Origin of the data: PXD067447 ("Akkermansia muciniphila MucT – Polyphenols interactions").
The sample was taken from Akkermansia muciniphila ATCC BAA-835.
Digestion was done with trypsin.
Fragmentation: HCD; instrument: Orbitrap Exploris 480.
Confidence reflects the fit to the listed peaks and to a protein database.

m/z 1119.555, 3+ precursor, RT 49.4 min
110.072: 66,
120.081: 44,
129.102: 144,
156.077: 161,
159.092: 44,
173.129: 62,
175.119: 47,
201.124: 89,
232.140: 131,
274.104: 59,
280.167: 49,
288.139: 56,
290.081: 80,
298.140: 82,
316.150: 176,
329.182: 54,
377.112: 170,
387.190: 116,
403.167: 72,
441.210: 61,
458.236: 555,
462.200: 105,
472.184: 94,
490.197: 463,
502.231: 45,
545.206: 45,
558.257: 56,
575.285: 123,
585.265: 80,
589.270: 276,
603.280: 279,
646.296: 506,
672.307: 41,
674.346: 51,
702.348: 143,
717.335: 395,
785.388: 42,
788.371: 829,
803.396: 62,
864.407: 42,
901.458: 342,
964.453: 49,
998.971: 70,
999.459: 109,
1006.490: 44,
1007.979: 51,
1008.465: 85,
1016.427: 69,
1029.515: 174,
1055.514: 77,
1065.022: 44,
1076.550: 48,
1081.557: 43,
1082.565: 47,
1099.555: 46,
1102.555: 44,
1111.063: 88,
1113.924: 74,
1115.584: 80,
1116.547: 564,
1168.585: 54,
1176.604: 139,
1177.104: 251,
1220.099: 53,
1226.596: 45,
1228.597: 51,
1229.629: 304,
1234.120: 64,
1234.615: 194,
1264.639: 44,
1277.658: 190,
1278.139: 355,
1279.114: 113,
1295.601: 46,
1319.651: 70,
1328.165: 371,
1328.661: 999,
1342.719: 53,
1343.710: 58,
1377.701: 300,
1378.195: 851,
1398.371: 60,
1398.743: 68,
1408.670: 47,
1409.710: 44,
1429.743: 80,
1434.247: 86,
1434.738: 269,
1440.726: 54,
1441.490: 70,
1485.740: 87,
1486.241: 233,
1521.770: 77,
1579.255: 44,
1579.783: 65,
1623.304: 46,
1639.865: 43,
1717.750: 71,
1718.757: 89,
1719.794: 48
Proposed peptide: LSDACIVTSDNPRSEEPLSIISQIAAGMPEGR (99%)
Monoisotopic mass: 3355.6388 Da; Intensity explained: 78%; Backbone bonds with an ion: 23 of 31; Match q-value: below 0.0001; Organism: Akkermansia muciniphila; Order not fixed by the main ion series: L1-S2, N11-E16, P17-L18, P29-E30
Fragment annotation: 173.129 = a2; 175.119 = y1; 201.124 = b2; 232.140 = y2; 274.104 = int. SDA; 288.139 = int. ACI; 290.081 = int. DAC; 298.140 = b3-H2O; 316.150 = b3; 329.182 = int. ISQ; 377.112 = int. SDAC; 387.190 = b4; 403.167 = int. DACI; 441.210 = y4-NH3; 458.236 = y4; 462.200 = a5; 472.184 = b5-H2O; 490.197 = b5; 575.285 = a6; 585.265 = b6-H2O; 589.270 = y5; 603.280 = b6; 646.296 = y6; 702.348 = b7; 717.335 = y7; 785.388 = b8-H2O; 788.371 = y8; 803.396 = b8; 901.458 = y9; 964.453 = b18^2; 998.971 = b19-H2O^2; 999.459 = b19-NH3^2; 1007.979 = b19^2; 1029.515 = y10; 1055.514 = b20-H2O^2; 1111.063 = y21-NH3^2; 1116.547 = y11; 1176.604 = y22^2; 1177.104 = y22^2 isotope; 1220.099 = b23-NH3^2; 1228.597 = b23^2; 1229.629 = y12; 1234.120 = y23^2; 1319.651 = y25-NH3^2; 1328.165 = y25^2; 1328.661 = y25^2 isotope; 1342.719 = y13; 1377.701 = y26^2; 1378.195 = y26^2 isotope; 1429.743 = y14; 1434.247 = y27^2; 1434.738 = y27^2 isotope; 1485.740 = y28^2; 1486.241 = y28^2 isotope; 1639.865 = y16; 1717.750 = b16; 1718.757 = b16 isotope